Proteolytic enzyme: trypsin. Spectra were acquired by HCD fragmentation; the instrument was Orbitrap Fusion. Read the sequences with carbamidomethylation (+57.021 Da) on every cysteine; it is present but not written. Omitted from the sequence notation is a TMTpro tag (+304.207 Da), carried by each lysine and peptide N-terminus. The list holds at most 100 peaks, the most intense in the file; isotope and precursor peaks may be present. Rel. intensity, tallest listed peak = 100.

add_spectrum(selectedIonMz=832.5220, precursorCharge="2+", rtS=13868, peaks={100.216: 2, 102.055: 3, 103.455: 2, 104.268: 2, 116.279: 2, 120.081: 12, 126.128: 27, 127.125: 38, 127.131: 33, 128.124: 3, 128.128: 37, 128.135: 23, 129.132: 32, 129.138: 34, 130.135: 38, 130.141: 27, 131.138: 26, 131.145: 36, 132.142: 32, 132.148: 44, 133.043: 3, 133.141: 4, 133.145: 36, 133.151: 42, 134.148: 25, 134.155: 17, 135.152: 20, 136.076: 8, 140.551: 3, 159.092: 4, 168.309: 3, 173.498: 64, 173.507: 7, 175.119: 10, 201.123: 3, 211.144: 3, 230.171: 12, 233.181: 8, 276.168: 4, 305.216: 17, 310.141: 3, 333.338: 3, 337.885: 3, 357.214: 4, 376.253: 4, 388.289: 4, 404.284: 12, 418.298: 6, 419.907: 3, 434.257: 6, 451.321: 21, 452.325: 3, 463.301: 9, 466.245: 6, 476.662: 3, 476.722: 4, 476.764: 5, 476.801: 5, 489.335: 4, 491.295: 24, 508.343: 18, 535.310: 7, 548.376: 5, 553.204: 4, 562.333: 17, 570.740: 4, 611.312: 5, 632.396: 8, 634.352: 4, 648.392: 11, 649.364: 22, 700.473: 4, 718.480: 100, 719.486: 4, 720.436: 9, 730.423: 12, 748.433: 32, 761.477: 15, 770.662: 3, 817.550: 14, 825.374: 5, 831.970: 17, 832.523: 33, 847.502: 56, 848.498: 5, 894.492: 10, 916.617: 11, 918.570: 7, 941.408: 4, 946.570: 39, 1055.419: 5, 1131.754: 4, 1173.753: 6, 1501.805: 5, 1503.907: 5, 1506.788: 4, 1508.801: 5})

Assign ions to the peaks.
mz,ion
451.32,y1 +K
508.34,y2 +G
718.48,y4 +PL
817.55,y5 +V
916.62,y6 +V
1173.75,y9 +ASV
491.30,b1 +W
562.33,b2 +A
649.36,b3 +S
748.43,b4 +V
847.50,b5 +V
946.57,b6 +V
700.47,y4-18
730.42,b4-18
463.30,a1
720.44,a4
918.57,a6
832.52,precursor^2
211.14,internal-PL
357.21,internal-ASVV
159.09,Imm-W
305.22,tag ion
126.13,reporter ion
127.13,reporter ion
127.13,reporter ion
128.12,reporter ion
128.13,reporter ion
128.14,reporter ion
129.13,reporter ion
129.14,reporter ion
130.14,reporter ion
130.14,reporter ion
131.14,reporter ion
131.15,reporter ion
132.14,reporter ion
132.15,reporter ion
133.14,reporter ion
133.15,reporter ion
133.15,reporter ion
134.15,reporter ion
134.16,reporter ion
135.15,reporter ion
452.33,y1 M+1
719.49,y4 M+1
848.50,b5 M+1

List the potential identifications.
WASVVVPLGK
Estimated probability: 99%
Competing matches: -